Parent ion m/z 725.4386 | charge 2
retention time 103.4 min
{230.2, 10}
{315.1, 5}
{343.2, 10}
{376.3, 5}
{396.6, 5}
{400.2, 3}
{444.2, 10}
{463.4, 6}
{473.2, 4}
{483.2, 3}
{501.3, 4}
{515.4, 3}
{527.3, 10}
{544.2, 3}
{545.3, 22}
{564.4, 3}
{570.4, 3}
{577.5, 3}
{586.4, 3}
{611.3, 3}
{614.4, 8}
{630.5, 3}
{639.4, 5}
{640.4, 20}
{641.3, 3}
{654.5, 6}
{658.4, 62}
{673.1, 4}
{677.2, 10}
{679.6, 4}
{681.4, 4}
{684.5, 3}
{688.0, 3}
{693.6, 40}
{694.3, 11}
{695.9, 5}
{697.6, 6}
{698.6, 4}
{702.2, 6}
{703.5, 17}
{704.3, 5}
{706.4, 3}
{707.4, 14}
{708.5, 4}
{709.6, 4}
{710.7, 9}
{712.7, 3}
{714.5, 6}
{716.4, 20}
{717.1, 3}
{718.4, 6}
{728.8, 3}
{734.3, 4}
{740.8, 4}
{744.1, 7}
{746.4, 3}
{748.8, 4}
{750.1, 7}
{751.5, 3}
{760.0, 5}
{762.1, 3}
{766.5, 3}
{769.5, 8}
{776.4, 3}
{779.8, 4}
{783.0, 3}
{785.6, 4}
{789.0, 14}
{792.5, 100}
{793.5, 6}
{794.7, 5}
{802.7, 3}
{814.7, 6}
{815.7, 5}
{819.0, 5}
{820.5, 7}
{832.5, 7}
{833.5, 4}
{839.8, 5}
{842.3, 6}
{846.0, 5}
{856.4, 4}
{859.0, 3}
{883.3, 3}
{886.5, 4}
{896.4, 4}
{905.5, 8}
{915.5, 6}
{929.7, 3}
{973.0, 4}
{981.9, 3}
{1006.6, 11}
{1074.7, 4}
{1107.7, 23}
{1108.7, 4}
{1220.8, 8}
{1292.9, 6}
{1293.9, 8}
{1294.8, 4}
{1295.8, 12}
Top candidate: (tmt)-ITTIPMTSK(tmt) (99%)
Mods: a TMT 6/10/11-plex tag on the N-terminus and a TMT 6/10/11-plex tag on K9 | Formula: C59[13C]8H118N12[15N]2O18S | Intensity explained: 42% | Bonds covered: 7 of 8 | From protein: BRCA2-interacting transcriptional repressor EMSY (EMSY, Q7Z589) | Position in protein: 567-575 | Protein's organism: Homo sapiens | Order not fixed by the main ion series: P5-M6
Ion assignments:
792.5: y5
658.4: b4
1107.7: y8
545.3: b3
716.4: prec-H2O++
640.4: b4-H2O
1006.6: y7
527.3: b3-H2O
343.2: b1
444.2: b2 or y6-H2O++
905.5: y6
793.5: y5 M+1
463.4: y2
376.3: y1
1108.7: y8 M+1
886.5: b6
1074.7: b8
564.4: y3
641.3: b4-H2O M+1

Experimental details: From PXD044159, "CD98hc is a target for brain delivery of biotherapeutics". Species of origin: Homo sapiens. Digestion enzyme: trypsin. For these measurements the instrument was Orbitrap Fusion and fragmentation was done by CID. Low-resolution MS/MS; allow 0.5 m/z on fragment masses.